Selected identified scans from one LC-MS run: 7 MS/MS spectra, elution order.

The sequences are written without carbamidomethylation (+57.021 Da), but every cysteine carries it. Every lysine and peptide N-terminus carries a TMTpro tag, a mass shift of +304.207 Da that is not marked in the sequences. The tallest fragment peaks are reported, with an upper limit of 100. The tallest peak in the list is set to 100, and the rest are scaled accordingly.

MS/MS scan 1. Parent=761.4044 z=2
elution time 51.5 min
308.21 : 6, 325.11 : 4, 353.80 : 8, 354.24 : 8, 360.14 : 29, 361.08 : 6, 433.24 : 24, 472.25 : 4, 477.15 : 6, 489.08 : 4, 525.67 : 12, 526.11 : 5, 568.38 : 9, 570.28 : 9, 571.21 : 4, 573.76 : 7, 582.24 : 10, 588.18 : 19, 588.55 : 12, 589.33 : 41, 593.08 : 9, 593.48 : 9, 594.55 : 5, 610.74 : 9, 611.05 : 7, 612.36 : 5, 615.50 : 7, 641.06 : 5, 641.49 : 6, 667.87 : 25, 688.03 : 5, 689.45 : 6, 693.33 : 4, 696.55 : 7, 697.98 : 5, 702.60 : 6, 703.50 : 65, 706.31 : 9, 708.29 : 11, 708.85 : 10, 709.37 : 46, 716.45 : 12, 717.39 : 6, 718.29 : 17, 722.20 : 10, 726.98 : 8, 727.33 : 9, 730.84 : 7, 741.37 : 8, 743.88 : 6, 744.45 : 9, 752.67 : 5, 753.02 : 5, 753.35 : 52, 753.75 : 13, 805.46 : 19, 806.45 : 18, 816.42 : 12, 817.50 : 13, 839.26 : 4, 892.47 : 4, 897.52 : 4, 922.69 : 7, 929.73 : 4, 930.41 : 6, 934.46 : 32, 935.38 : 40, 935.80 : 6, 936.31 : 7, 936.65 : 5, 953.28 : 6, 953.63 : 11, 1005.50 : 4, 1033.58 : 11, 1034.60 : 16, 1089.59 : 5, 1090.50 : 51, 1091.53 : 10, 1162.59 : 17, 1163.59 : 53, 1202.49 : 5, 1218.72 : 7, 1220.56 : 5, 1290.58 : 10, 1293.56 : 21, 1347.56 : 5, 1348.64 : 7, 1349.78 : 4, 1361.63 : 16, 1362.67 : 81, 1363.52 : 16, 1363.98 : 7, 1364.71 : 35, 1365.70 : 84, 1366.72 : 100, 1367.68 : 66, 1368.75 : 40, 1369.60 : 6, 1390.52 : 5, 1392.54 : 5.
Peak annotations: 360.14: y3; 489.08: y4; 588.18: y5; 816.42: y7; 1089.59: y9; 433.24: b1; 706.31: b3; 805.46: b4; 934.46: b5; 1033.58: b6; 1162.59: b7; 1347.56: b9; 472.25: y4-NH3; 570.28: y5-H2O; 689.45: b3-NH3; 1202.49: b8-NH3; 1005.50: a6; 753.35: precursor-NH3^2; 361.08: y3 13C
Candidate: QCIVEVEGQR
How sure: 90%
Mods: only the fixed ones | Elemental formula: C57[13C]7H109N17[15N]2O21S | Theoretical neutral mass: 1520.7942 Da | Error: +0.1 ppm | Share of listed intensity explained: 18%

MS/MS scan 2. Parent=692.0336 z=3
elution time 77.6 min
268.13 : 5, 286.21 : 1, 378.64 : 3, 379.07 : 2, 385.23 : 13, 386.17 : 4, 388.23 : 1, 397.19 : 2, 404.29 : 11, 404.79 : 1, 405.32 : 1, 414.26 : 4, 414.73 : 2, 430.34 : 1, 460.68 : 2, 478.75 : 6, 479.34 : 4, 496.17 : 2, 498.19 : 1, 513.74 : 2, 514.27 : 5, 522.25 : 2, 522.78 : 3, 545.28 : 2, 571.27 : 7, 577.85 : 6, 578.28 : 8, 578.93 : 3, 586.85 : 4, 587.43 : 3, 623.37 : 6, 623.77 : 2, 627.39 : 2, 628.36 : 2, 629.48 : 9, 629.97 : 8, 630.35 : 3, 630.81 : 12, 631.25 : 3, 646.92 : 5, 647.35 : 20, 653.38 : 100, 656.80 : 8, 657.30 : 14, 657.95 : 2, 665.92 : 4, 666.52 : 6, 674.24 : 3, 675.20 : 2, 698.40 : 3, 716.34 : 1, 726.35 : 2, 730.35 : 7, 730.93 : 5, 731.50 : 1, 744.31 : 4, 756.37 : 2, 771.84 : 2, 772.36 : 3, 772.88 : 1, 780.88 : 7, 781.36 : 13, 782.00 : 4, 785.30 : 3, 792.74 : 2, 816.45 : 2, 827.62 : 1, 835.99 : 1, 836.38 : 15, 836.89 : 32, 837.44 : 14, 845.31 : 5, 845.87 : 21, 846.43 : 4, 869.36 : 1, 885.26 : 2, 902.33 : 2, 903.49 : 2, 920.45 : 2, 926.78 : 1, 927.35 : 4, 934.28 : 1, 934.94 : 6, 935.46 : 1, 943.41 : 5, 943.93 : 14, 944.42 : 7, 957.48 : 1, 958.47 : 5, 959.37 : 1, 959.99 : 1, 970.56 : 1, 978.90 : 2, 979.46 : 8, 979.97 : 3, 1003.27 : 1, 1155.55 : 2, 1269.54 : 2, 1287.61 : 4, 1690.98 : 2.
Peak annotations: 385.23: y4; 514.27: y5; 744.31: y7; 404.29: b1; 657.30: b4; 586.85: b9^2; 630.81: b10^2; 665.92: b11^2; 730.35: b12^2; 781.36: b13^2; 845.87: b14^2; 943.93: b16^2; 653.38: b17^3; 577.85: b9-H2O^2; 656.80: b11-H2O^2; 771.84: b13-H2O^2; 836.89: b14-H2O^2; 629.48: a4; 386.17: y4 13C
Candidate: VPGVVAESESAETEPVAV
How sure: 90%
Mods: only the fixed ones | Elemental formula: C84[13C]7H149N19[15N]2O33 | Theoretical neutral mass: 2073.0802 Da | Error: -0.6 ppm | Share of listed intensity explained: 50% | Source protein: N-acetylneuraminate synthase (KY5_4998, A0A291QES1)

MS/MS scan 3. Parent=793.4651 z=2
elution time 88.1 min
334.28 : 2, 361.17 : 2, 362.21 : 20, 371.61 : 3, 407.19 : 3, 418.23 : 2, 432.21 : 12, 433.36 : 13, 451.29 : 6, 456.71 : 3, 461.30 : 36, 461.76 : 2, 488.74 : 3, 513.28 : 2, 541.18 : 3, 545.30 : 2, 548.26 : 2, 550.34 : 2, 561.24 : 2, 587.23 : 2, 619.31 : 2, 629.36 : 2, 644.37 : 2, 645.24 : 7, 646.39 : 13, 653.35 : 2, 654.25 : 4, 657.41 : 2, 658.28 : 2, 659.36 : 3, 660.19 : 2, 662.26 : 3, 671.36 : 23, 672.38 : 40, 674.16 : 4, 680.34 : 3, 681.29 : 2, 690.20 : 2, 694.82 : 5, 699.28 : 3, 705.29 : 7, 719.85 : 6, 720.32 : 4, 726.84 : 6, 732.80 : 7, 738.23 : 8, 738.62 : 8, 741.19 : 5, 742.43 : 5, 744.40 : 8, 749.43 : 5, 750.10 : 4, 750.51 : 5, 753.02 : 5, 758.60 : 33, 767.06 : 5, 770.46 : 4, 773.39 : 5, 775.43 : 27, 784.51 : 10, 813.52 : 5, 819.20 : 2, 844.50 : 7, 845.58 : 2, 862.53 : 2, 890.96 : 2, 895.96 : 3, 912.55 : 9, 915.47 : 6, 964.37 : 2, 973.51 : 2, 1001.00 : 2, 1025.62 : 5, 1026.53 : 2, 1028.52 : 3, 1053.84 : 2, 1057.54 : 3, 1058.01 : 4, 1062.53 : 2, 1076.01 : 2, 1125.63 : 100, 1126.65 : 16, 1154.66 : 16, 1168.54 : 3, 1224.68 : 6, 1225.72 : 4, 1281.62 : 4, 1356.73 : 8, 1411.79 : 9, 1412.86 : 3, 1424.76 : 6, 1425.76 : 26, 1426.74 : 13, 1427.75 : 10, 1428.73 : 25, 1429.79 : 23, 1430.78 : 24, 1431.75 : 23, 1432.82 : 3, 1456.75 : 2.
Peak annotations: 361.17: y3; 432.21: y4; 561.24: y5; 773.39: y7; 844.50: y8; 915.47: y9; 1028.52: y10; 1125.63: y11; 1224.68: y12; 362.21: b1; 461.30: b2; 671.36: b4; 742.43: b5; 813.52: b6; 912.55: b7; 1025.62: b8; 1154.66: b9; 1225.72: b10; 1411.79: b12; 653.35: b4-H2O; 433.36: a2; 784.51: precursor-H2O^2; 845.58: y8 13C; 1026.53: b8 13C; 1126.65: y11 13C; 1412.86: b12 13C
Candidate: GVPLAAVLEAGER
How sure: 99%
Mods: only the fixed ones | Elemental formula: C64[13C]7H121N17[15N]2O21 | Theoretical neutral mass: 1584.9160 Da | Error: -0.2 ppm | Share of listed intensity explained: 40% | Source protein: Putative MerR-family transcriptional regulator (KY5_3373, A0A291Q9K7)

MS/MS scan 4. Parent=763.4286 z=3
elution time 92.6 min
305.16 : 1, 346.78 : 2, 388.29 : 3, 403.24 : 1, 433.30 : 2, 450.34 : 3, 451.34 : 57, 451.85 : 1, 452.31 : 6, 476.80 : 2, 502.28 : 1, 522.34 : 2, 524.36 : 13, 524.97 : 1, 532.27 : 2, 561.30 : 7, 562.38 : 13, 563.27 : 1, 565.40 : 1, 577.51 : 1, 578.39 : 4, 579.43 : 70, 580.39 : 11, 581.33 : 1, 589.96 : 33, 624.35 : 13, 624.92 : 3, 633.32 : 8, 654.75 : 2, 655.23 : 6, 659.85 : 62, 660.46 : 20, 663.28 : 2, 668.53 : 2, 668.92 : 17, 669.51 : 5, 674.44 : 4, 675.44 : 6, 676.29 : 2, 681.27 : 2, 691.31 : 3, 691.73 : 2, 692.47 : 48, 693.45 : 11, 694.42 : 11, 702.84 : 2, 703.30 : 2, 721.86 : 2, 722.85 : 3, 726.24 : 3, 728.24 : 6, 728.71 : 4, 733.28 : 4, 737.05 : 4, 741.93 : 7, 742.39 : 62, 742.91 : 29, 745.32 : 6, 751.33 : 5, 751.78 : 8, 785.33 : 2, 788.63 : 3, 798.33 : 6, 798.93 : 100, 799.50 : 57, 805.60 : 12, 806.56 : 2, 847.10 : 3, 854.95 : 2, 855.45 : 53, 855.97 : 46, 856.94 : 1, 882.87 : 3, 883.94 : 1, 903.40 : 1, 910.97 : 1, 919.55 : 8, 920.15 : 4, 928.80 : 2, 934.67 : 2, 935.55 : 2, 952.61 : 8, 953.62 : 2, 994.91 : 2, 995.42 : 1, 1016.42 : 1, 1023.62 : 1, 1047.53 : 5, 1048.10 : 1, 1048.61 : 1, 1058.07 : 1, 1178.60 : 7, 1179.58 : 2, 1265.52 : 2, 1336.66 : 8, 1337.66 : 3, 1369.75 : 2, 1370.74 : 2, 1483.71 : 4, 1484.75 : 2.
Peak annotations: 451.34: y1; 579.43: y2; 692.47: y3; 805.60: y4; 952.61: y5; 1047.53: b6; 524.36: b6^2; 1178.60: b7; 589.96: b7^2; 1265.52: b8; 633.32: b8^2; 1336.66: b9; 668.92: b9^2; 1483.71: b10; 742.39: b10^2; 798.93: b11^2; 674.44: y3-H2O; 675.44: y3-NH3; 788.63: y4-NH3; 624.35: b8-H2O^2; 659.85: b9-H2O^2; 562.38: b2-H2O or y2-NH3; 855.45: b12^2 or y12^2; 919.55: b5 or b13^2; 676.29: y3-NH3 13C; 693.45: y3 13C; 806.56: y4 13C; 953.62: y5 13C; 1179.58: b7 13C; 1337.66: b9 13C; 1484.75: b10 13C
Candidate: QFNPQQMSAFILQK
How sure: 99%
Mods: only the fixed ones | Elemental formula: C92[13C]14H168N22[15N]4O27S | Theoretical neutral mass: 2287.2644 Da | Error: -0.2 ppm | Share of listed intensity explained: 65% | Source protein: Chaperone protein DnaK (dnaK, A0A291QBS4)

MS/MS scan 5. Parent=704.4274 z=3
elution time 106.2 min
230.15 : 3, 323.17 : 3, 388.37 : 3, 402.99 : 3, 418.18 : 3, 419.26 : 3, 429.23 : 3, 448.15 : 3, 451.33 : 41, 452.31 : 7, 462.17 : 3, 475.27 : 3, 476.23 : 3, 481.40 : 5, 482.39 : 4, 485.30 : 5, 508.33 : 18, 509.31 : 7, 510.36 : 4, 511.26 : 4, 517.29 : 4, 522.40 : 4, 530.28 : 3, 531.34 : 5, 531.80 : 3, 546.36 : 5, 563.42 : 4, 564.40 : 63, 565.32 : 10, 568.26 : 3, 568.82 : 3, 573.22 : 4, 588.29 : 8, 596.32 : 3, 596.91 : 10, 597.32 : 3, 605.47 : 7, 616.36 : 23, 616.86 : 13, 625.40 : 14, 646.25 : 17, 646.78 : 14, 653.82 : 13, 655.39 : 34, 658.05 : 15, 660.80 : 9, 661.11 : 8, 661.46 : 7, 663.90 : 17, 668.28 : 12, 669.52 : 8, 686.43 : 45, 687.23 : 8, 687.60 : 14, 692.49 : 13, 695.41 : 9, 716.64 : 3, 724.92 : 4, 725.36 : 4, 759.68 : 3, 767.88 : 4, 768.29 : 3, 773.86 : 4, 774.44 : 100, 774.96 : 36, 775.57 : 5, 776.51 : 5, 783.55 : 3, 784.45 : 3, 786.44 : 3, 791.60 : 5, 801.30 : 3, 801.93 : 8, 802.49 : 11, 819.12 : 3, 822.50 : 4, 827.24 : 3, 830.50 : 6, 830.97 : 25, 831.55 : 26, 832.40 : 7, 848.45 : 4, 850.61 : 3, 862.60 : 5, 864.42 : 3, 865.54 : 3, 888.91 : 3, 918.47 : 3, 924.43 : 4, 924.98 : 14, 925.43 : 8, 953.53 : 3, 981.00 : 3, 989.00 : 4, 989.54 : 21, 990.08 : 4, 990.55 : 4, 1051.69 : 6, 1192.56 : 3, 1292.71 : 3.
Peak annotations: 451.33: y1; 564.40: y2; 791.60: y4; 862.60: y5; 625.40: b9^2; 660.80: b10^2; 774.44: b12^2; 830.97: b13^2; 616.36: b9-H2O^2; 452.31: y1 13C; 565.32: y2 13C
Candidate: TWTATLGTIAQVLK
How sure: 90%
Mods: only the fixed ones | Elemental formula: C85[13C]14H165N19[15N]4O26 | Theoretical neutral mass: 2110.2647 Da | Error: -2.1 ppm | Share of listed intensity explained: 32% | Source protein: uroporphyrinogen-III C-methyltransferase (KY5_4542, A0A291QCP5)

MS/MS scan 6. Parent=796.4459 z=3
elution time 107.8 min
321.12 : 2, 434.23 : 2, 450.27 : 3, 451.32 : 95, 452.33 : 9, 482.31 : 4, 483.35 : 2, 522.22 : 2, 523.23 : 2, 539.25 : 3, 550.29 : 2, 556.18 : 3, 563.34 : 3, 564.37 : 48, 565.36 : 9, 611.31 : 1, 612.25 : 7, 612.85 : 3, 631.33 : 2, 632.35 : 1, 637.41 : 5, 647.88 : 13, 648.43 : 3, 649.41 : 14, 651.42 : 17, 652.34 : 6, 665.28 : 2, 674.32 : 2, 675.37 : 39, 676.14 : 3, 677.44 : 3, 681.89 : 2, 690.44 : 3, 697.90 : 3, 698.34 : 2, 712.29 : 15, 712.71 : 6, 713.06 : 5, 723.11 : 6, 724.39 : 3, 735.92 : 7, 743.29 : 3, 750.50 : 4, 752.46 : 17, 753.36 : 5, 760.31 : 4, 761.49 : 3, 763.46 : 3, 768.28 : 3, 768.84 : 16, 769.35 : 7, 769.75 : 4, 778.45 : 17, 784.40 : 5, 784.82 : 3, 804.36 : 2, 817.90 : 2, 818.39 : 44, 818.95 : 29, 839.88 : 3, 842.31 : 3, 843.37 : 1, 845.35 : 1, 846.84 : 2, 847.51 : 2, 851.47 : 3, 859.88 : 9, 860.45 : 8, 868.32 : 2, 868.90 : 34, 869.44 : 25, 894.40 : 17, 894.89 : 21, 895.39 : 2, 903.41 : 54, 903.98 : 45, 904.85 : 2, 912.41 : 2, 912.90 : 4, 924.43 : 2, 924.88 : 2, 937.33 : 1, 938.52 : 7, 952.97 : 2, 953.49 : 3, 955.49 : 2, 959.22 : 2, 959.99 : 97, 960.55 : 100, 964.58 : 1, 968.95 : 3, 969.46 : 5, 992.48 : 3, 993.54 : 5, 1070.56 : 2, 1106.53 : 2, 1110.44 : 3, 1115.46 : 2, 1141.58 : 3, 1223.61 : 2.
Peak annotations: 451.32: y1; 564.37: y2; 651.42: y3; 752.46: y4; 851.47: y5; 675.37: y10^2; 924.43: b5; 1110.44: b7; 1223.61: b8; 647.88: b9^2; 712.29: b10^2; 768.84: b11^2; 818.39: b12^2; 868.90: b13^2; 859.88: b13-H2O^2; 903.41: b14-H2O^2; 959.99: b15-H2O^2; 452.33: y1 13C; 565.36: y2 13C; 753.36: y4 13C
Candidate: EVFDEDALAELVTSIK
How sure: 99%
Mods: only the fixed ones | Elemental formula: C95[13C]14H177N19[15N]4O35 | Theoretical neutral mass: 2386.3129 Da | Error: +1.3 ppm | Share of listed intensity explained: 52%

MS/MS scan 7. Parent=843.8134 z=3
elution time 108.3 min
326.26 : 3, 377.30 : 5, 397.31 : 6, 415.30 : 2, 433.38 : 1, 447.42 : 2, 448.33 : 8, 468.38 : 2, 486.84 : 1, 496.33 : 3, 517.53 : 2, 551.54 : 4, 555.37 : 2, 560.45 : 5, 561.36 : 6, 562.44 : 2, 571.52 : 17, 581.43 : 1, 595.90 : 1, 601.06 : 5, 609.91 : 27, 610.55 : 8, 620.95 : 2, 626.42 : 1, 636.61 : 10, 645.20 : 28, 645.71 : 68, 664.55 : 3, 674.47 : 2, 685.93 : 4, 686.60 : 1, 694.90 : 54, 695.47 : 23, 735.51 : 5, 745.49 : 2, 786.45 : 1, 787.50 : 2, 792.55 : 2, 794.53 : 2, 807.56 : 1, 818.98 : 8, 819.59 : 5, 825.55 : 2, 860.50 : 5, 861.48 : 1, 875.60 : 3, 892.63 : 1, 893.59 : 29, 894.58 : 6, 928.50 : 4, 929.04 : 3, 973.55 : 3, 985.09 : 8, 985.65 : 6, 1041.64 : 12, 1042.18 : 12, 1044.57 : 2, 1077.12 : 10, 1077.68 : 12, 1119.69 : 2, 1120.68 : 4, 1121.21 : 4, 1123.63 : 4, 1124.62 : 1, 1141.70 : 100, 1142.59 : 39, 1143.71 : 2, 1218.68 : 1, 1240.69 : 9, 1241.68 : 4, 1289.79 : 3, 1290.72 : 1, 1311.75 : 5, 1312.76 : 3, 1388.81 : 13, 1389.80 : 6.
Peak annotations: 377.30: y3; 448.33: y4; 561.36: y5; 674.47: y6; 860.50: y8; 973.55: y9; 1141.70: y11; 571.52: y11^2; 1240.69: y12; 620.95: y12^2; 1311.75: y13; 818.98: y16^2; 664.55: b3; 735.51: b4; 792.55: b5; 893.59: b6; 1119.69: b8; 609.91: b9^2; 1289.79: b10; 645.71: b10^2; 1388.81: b11; 694.90: b11^2; 928.50: b16^2; 985.09: b17^2; 1041.64: b18^2; 1077.12: b19^2; 1120.68: b20^2; 1123.63: y11-H2O; 875.60: b6-H2O; 685.93: b11-H2O^2; 636.61: a3 or b10-H2O^2; 861.48: y8 13C; 894.58: b6 13C; 1124.62: y11-H2O 13C; 1142.59: y11 13C; 1241.68: y12 13C; 1290.72: b10 13C; 1312.76: y13 13C; 1389.80: b11 13C
Candidate: LVFAGTPEVAVPALDALIASDR
How sure: 99%
Mods: only the fixed ones | Elemental formula: C109[13C]7H190N26[15N]2O34 | Theoretical neutral mass: 2528.4175 Da | Error: +0.4 ppm | Share of listed intensity explained: 76% | Source protein: Methionyl-tRNA formyltransferase (fmt, A0ABY3WQN9)

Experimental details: Organism(s): Streptomyces formicae. Peptides were generated by digestion with trypsin. The instrument was Orbitrap Eclipse, and the fragmentation method was CID. The fragment scans are low resolution (about ±0.5 m/z).